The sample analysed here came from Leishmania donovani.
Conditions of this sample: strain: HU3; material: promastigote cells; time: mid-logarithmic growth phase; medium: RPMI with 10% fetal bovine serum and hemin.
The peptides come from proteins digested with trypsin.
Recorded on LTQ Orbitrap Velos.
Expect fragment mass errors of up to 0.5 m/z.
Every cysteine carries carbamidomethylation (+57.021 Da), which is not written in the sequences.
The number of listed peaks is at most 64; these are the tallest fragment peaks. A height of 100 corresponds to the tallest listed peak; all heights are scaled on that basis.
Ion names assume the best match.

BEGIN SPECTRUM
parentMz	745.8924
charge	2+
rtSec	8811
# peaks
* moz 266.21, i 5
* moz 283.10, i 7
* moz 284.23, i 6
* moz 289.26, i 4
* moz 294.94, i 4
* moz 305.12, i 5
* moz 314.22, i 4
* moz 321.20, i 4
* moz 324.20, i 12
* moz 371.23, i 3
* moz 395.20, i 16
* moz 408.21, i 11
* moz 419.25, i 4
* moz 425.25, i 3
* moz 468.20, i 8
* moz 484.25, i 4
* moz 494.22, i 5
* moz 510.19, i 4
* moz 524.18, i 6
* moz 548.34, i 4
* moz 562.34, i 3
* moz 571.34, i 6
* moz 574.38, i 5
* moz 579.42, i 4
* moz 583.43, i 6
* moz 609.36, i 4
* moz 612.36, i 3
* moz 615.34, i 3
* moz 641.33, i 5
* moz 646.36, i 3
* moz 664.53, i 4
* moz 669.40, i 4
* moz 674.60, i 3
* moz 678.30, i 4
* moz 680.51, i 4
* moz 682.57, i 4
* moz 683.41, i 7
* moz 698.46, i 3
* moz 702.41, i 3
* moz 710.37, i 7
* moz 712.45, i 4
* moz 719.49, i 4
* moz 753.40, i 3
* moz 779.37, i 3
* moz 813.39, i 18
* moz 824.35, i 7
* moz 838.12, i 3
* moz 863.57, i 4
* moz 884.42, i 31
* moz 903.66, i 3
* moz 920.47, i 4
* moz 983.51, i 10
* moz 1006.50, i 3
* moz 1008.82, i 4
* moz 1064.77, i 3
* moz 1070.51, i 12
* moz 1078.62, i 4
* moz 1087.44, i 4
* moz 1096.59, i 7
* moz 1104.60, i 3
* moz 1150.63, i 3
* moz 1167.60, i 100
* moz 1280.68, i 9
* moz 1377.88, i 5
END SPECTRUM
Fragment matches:
- y3 +GYR, 395.20
- y4 +D, 510.19
- y5 +M, 641.33
- y7 +AT, 813.39
- y8 +A, 884.42
- y9 +V, 983.51
- y10 +S, 1070.51
- y11 +P, 1167.60
- y12 +I, 1280.68
- b3 +LPI, 324.20
- b11, 1096.59
- y2-NH3, 321.20
- y11-NH3, 1150.63
- b11-H2O, 1078.62
- a6, 579.42
Candidate: LPIPSVAATMDGYR
Probability correct: 98%
PTMs: none
Formula: C66H107N17O20S
Intensity explained: 52%
Cleavages seen: 9 of 13
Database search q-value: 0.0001
Measured neutral mass: 1489.770 Da
Residues the ladder does not order: L1-P2, A8-T9, G12-R14